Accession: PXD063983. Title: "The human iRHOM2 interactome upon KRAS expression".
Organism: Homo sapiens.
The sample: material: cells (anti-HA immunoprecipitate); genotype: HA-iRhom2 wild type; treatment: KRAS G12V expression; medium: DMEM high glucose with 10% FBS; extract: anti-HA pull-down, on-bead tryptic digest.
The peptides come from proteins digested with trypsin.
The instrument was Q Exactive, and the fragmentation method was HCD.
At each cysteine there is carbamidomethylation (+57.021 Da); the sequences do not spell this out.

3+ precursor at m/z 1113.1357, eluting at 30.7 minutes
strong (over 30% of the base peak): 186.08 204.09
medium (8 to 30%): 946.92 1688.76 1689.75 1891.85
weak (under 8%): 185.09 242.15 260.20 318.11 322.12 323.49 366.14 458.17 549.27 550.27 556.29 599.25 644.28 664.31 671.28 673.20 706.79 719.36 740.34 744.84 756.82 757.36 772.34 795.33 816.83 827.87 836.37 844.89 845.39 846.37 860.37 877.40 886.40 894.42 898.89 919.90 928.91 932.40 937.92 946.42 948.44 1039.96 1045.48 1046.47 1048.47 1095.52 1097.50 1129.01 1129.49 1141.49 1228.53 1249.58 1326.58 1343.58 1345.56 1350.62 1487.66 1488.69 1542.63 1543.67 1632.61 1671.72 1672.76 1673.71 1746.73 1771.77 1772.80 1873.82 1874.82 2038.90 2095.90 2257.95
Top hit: SNHTGFLHMDCEIK, glycosylated (about 1648 Da of glycan, composition uncertain), taking the precursor as the M+1 isotope peak (highly likely)
Precursor neutral mass: 3336.385 Da
Labelled peaks: 260.20 is y2; 549.27 is y4; 664.31 is y5; 795.33 is y6; 932.40 is y7; 1045.48 is y8; 1249.58 is y10; 1350.62 is y11; 1487.66 is y12; 644.28 is b6; 757.36 is b7; 894.42 is b8; 1542.63 is b13; 322.12 is b3-NH3; 740.34 is b7-NH3; 877.40 is b8-NH3; 186.08 is ox HexNAc-H2O; 204.09 is ox HexNAc; 366.14 is ox HexHexNAc; 844.89 is Y0^2+; 946.42 is Y1^2+; 1688.76 is Y0; 1891.85 is Y1; 946.92 is Y1^2+ isotope